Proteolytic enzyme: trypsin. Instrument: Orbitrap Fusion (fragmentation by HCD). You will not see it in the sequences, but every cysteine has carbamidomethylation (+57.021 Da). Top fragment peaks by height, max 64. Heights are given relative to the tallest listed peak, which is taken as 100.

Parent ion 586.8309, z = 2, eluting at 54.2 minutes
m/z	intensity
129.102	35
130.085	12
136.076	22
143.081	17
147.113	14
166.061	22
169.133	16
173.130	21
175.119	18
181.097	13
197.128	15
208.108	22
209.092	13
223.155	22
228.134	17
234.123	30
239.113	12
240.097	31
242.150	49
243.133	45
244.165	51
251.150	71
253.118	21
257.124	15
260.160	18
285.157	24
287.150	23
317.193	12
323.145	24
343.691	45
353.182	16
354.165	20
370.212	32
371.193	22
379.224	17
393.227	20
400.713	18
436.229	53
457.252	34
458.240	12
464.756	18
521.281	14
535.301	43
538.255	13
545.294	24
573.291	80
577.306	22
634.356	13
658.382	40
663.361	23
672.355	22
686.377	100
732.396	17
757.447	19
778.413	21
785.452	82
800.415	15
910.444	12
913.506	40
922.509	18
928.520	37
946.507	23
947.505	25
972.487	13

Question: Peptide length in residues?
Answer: 10 amino acid residues.

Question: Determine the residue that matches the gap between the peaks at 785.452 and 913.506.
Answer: gap=128.054; residue=glutamine (Q); residue mass=128.059

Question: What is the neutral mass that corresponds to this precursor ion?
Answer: 1171.647 Da, which is the difference m/z − 1.00728 multiplied by 2.

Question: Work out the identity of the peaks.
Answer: y2 +QL = 260.160, y8 = 922.509, b2 +LH = 251.150, b4 +GQ = 436.229, b5 +H = 573.291, b5^2 = 287.150, b6 +L = 686.377, b6^2 = 343.691, b7 +V = 785.452, b7^2 = 393.227, b8 +Q = 913.506, b8^2 = 457.252, b9^2 +Q = 521.281, y2-18 = 242.150, y2-17 = 243.133, y3-18 = 370.212, y3-17 = 371.193, a2 = 223.155, a5 = 545.294, a6 = 658.382, a7 = 757.447, internal-HGQ = 323.145

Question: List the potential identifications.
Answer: LHGQHLVQQL
Confidence in the match: secure

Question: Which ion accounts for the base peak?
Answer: m/z 686.377: b6, the first 6 residues (LHGQHL), charge 1+.

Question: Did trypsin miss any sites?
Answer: No.

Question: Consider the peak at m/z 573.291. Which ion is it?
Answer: The annotation at m/z 573.291 is b5, which stands for the first 5 residues (LHGQH), charge 1+.